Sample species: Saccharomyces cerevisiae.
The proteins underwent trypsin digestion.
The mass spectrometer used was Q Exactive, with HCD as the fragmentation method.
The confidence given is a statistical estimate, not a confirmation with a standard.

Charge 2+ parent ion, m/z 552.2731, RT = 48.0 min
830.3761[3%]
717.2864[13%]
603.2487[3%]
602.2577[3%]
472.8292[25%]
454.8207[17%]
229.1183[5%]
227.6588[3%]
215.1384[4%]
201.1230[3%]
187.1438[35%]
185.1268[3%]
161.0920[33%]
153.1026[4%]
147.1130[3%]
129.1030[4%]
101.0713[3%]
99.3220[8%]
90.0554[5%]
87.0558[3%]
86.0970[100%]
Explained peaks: 90.0554 -> y1 +A; 161.0920 -> y2 +A; 229.1183 -> b2 +VE; 603.2487 -> b5 +EMN; 717.2864 -> b6 +N; 830.3761 -> b7 +I; 201.1230 -> a2; 185.1268 -> internal IA; 86.0970 -> imm L/I; 87.0558 -> imm N
Proposed sequence: VEEMNNIIAA
Match confidence: 99%
Other possibilities: -
Modified residues: none
Elemental formula: C46H78N12O17S
Theoretical neutral mass: 1102.5329 Da
Intensity explained: 61%